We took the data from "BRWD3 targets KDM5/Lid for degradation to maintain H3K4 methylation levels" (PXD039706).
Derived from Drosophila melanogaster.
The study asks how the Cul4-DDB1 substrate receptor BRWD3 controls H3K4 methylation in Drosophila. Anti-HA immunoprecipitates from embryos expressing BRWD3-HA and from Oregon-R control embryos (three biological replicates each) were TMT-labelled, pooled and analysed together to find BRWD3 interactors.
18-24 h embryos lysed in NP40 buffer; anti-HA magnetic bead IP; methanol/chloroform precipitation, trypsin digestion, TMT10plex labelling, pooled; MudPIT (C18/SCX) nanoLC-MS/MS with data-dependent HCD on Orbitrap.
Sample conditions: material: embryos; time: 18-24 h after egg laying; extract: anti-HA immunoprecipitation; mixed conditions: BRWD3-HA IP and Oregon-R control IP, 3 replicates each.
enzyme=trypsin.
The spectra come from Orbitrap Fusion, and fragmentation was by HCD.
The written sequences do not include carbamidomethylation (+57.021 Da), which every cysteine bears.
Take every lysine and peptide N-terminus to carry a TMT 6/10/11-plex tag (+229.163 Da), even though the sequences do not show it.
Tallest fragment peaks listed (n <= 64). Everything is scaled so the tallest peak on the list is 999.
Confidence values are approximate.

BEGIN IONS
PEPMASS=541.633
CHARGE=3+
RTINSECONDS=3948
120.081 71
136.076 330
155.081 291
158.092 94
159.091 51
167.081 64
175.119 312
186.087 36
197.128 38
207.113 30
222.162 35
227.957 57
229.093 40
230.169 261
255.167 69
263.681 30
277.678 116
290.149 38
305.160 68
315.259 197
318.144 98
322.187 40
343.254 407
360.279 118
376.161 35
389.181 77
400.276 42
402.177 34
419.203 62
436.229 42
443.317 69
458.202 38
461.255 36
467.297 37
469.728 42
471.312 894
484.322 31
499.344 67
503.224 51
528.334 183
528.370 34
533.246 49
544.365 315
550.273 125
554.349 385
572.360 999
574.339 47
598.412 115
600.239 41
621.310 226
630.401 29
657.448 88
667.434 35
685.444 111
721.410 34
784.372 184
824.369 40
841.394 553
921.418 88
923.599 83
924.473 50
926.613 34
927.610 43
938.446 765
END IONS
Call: IQTIPGYANNFR (prob. 99%)
Calculated mass: 1621.8779 Da; Bond coverage: 11 of 11; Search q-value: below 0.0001; Species: Drosophila melanogaster
Ion assignments: F immonium at 120.08, Y immonium at 136.08, int(PG) at 155.08, y1-NH3 at 158.09, y1 at 175.12, int(AN) at 186.09, int(NN) at 229.09, whole tag at 230.17, y2-NH3 at 305.16, a1 at 315.26, int(PGY) at 318.14, y2 at 322.19, b1 at 343.25, int(NNF) at 376.16, int(PGYA) at 389.18, y3-NH3 at 419.20, y3 at 436.23, a2 at 443.32, y8^2+ at 469.73, b2 at 471.31, int(PGYAN) at 503.22, y4-NH3 at 533.25, a3 at 544.37, y4 at 550.27, b3-H2O at 554.35, b3 at 572.36, y5 at 621.31, a4 at 657.45, b4-H2O at 667.43, b4 at 685.44, y6 at 784.37, y7-NH3 at 824.37, y7 at 841.39, y8-NH3 at 921.42, y8 at 938.45